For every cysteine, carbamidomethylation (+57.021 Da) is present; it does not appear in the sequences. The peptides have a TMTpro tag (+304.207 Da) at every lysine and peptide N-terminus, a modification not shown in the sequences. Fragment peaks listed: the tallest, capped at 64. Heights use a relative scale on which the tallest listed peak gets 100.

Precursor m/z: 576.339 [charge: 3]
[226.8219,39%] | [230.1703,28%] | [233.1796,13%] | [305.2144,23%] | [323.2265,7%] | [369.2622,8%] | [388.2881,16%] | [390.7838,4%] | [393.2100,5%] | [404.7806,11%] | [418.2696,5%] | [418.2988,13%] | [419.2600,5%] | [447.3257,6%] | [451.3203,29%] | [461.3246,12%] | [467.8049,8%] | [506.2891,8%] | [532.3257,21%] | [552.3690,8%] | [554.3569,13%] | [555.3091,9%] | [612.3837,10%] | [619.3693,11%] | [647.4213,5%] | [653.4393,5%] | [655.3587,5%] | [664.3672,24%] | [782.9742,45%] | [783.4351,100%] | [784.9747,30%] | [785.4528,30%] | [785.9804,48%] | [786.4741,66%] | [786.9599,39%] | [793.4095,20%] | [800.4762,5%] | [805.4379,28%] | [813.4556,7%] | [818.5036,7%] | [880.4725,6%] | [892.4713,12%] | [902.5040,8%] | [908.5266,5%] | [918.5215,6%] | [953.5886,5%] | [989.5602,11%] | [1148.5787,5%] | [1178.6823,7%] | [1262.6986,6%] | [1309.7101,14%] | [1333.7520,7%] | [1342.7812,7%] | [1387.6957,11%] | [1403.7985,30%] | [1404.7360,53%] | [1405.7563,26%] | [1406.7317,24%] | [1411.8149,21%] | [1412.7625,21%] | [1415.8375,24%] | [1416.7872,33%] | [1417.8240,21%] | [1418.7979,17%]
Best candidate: LMDEVVKER [0.90]
Calculated monoisotopic mass: 1725.9944 Da
Intensity explained: 13%
Backbone bonds with an ion: 4 of 8
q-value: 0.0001
Observed mass: 1725.995 Da
Order not fixed by the main ion series: M2-D3, V6-R9
Explained peaks:
[226.8219,39%] <?> | [230.1703,28%] <?> | [233.1796,13%] <?> | [305.2144,23%] <intact tag> | [323.2265,7%] <?> | [369.2622,8%] <?> | [388.2881,16%] <?> | [390.7838,4%] <?> | [393.2100,5%] <?> | [404.7806,11%] <?> | [418.2696,5%] <y(4)++> | [418.2988,13%] <b(1)> | [419.2600,5%] <?> | [447.3257,6%] <?> | [451.3203,29%] <?> | [461.3246,12%] <?> | [467.8049,8%] <y(5)++> | [506.2891,8%] <?> | [532.3257,21%] <y(6)++> | [552.3690,8%] <?> | [554.3569,13%] <?> | [555.3091,9%] <?> | [612.3837,10%] <?> | [619.3693,11%] <?> | [647.4213,5%] <?> | [653.4393,5%] <?> | [655.3587,5%] <y(8)++> | [664.3672,24%] <b(3)> | [782.9742,45%] <?> | [783.4351,100%] <?> | [784.9747,30%] <?> | [785.4528,30%] <?> | [785.9804,48%] <?> | [786.4741,66%] <?> | [786.9599,39%] <?> | [793.4095,20%] <b(4)> | [800.4762,5%] <?> | [805.4379,28%] <?> | [813.4556,7%] <?> | [818.5036,7%] <y(4)-NH3> | [880.4725,6%] <?> | [892.4713,12%] <b(5)> | [902.5040,8%] <?> | [908.5266,5%] <?> | [918.5215,6%] <?> | [953.5886,5%] <?> | [989.5602,11%] <?> | [1148.5787,5%] <?> | [1178.6823,7%] <?> | [1262.6986,6%] <?> | [1309.7101,14%] <y(8)> | [1333.7520,7%] <?> | [1342.7812,7%] <?> | [1387.6957,11%] <?> | [1403.7985,30%] <?> | [1404.7360,53%] <?> | [1405.7563,26%] <?> | [1406.7317,24%] <?> | [1411.8149,21%] <?> | [1412.7625,21%] <?> | [1415.8375,24%] <?> | [1416.7872,33%] <?> | [1417.8240,21%] <?> | [1418.7979,17%] <?>

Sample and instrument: Protease used: trypsin. Mass spectrometer used: Orbitrap Fusion Lumos.